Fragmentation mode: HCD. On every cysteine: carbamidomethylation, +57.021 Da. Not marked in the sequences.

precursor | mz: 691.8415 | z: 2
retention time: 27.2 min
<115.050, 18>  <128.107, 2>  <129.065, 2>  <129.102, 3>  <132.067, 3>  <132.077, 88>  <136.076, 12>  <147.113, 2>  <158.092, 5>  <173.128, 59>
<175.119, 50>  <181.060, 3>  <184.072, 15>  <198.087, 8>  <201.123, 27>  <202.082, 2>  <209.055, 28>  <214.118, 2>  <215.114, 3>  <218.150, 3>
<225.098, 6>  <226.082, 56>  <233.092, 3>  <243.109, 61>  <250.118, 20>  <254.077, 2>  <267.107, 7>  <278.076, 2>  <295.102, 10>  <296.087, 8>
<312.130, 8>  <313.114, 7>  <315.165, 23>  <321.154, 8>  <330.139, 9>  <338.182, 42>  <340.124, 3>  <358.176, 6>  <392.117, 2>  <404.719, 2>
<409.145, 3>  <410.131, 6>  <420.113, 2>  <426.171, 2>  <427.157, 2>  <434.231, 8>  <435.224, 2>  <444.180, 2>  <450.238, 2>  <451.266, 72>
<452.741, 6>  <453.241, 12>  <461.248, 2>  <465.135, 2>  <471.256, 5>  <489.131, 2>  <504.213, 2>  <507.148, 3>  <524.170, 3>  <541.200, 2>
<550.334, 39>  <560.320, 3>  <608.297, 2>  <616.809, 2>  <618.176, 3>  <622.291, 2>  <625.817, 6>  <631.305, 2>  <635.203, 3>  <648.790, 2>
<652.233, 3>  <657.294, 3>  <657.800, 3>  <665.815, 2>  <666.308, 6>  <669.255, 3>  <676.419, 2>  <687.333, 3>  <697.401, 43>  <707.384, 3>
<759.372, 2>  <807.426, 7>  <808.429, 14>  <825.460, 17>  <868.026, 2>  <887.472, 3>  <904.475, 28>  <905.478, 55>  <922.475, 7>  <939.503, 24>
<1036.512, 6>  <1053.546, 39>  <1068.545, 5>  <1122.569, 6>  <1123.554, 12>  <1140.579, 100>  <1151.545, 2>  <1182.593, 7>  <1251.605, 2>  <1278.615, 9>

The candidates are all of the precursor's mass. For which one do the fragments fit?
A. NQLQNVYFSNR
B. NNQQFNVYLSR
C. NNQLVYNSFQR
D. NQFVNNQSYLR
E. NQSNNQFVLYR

The answer is E, NQSNNQFVLYR.

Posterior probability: 0.99
Identified fragments: y9 = 1140.58, y3 = 451.27, b2 = 243.11, b2-NH3 = 226.08, y1 = 175.12, y5 = 697.40, y2 = 338.18, y8 = 1053.55, y4 = 550.33, y7 = 939.50, y6 = 825.46, int. SN-H2O = 184.07, y6-NH3 = 808.43, y9-NH3 = 1123.55, Imm-Y = 136.08, b3 = 330.14, y2-NH3 = 321.15, b3-H2O = 312.13, b3-NH3 = 313.11, y7-NH3 = 922.48, y8-NH3 = 1036.51, y10-H2O^2 = 625.82, b2-H2O = 225.10, y9-H2O = 1122.57, y1-NH3 = 158.09, a2 = 215.11, b6-NH3 = 669.26, b4-H2O = 426.17, b4-NH3 = 427.16, b5-NH3 = 541.20, b4 = 444.18, y10-NH3 = 1251.61, y6-NH3^2 = 404.72, int. SN = 202.08